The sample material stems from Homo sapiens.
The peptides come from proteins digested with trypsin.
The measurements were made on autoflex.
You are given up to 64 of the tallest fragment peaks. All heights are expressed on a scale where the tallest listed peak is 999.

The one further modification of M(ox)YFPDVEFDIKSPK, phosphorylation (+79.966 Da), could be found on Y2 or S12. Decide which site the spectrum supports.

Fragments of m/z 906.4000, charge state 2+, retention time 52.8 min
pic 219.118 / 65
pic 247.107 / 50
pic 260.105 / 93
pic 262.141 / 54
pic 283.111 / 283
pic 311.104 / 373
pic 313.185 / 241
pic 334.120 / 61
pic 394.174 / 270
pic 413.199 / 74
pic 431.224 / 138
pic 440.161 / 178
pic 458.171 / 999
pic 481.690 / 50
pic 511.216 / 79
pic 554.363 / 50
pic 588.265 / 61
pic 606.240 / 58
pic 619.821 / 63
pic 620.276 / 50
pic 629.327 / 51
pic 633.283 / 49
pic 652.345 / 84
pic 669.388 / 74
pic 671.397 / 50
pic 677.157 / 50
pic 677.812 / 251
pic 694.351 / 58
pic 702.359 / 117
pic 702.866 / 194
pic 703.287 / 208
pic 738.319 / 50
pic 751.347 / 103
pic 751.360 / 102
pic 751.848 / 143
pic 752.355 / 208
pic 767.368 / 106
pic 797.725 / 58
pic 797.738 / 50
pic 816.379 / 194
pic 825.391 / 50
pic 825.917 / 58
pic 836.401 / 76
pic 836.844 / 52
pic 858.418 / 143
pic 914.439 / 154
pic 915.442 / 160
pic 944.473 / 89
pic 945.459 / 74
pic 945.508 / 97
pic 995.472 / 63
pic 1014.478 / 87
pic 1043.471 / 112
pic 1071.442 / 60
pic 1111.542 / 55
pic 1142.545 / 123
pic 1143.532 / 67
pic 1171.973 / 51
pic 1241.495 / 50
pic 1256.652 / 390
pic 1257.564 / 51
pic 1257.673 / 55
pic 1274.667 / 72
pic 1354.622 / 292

S12 is the site: M(ox)YFPDVEFDIKS(ph)PK. The signal assigned to b2 at 311.104, b3 at 458.171 and y11 at 1354.622 is compatible with S12 and not with Y2.

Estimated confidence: 0.99
Labelled peaks:
652.345 y5
767.368 y6
914.439 y7
1043.471 y8
1142.545 y9
1257.564 y10
1354.622 y11
677.812 y11^2
751.347 y12^2
311.104 b2
458.171 b3
313.185 y3-H3PO4
554.363 y5-H3PO4
669.388 y6-H3PO4
945.508 y8-H3PO4
620.276 y10-H2O^2
1256.652 y11-H3PO4
702.359 y12-H3PO4^2
247.107 b2-CH4SO
394.174 b3-CH4SO
440.161 b3-H2O
283.111 a2
588.265 internal PDVEF
703.287 internal PDVEFD
702.866 y12-H3PO4^2 iso1
751.848 y12^2 iso1
752.355 y12^2 iso2
915.442 y7 iso1